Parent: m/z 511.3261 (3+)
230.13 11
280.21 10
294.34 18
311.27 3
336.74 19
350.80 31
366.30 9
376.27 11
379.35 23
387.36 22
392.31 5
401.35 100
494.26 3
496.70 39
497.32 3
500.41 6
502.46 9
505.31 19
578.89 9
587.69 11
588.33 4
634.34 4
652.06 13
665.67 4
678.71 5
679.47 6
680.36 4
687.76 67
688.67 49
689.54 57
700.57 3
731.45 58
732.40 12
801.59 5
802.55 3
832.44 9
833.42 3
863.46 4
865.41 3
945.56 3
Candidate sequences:
1) (+229.16)-K(+229.16)ITPEEK(+229.16), 99%
PTMs: a TMT 6/10/11-plex tag on the N-terminus, a TMT 6/10/11-plex tag on K1 and a TMT 6/10/11-plex tag on K7
Calculated monoisotopic mass: 1530.9590 Da
Precursor mass error: -1.6 ppm
Bonds covered: 6 of 6
Taxon: Mus musculus
Neutral mass: 1530.956 Da
Order not fixed by the main ion series: none
Ions assigned:
401.35,b3(2+)
731.45,y4
350.80,b2(2+)
505.31,y2
294.34,b1(2+)
732.40,y4 isotope
376.27,y1
832.44,y5
366.30,y4(2+)
578.89,b6(2+)
801.59,b3
634.34,y3
945.56,y6
833.42,y5 isotope
802.55,b3 isotope
700.57,b2

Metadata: The biological material was derived from Mus musculus. Proteolysis was carried out with trypsin. Fragmentation by CID; spectra measured on Orbitrap Fusion Lumos. Fragments were measured at unit resolution, so match them within 0.5 m/z.